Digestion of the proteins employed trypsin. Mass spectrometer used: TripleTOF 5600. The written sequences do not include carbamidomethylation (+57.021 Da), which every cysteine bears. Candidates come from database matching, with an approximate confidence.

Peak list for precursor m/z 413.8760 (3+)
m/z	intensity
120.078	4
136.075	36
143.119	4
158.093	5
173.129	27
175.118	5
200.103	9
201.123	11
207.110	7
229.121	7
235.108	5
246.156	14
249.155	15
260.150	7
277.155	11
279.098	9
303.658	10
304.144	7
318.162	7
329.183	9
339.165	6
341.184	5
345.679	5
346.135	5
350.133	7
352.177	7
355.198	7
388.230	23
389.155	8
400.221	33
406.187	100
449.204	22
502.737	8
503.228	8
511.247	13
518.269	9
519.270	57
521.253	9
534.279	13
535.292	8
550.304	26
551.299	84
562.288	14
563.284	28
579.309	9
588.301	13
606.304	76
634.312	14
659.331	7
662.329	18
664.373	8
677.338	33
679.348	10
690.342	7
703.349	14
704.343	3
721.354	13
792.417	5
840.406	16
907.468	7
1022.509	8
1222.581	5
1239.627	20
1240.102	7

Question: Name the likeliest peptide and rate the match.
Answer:
1. SLQAYASLCAR [secure, 99%]

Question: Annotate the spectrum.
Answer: [(406.187, "y3"), (606.304, "y5"), (519.270, "y4"), (136.075, "imm(Y)"), (400.221, "b4"), (677.338, "y6"), (563.284, "b5"), (173.129, "a2"), (840.406, "y7"), (703.349, "b7-H2O"), (246.156, "y2"), (634.312, "b6"), (511.247, "y9-H2O(2+)"), (721.354, "b7"), (588.301, "y5-H2O"), (201.123, "b2"), (303.658, "y5(2+)"), (200.103, "int QA"), (329.183, "b3"), (389.155, "y3-NH3"), (535.292, "a5"), (659.331, "y6-H2O"), (175.118, "y1"), (235.108, "int AY"), (158.093, "y1-NH3")]

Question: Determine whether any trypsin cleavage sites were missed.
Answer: Missed sites: 0.

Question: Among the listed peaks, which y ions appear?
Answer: y1, y2, y3, y4, y5, y6 and y7.

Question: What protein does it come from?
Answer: Zonadhesin (ZAN, Q28983), residues 1429 to 1439; the same sequence is also encoded elsewhere (other genes: 8).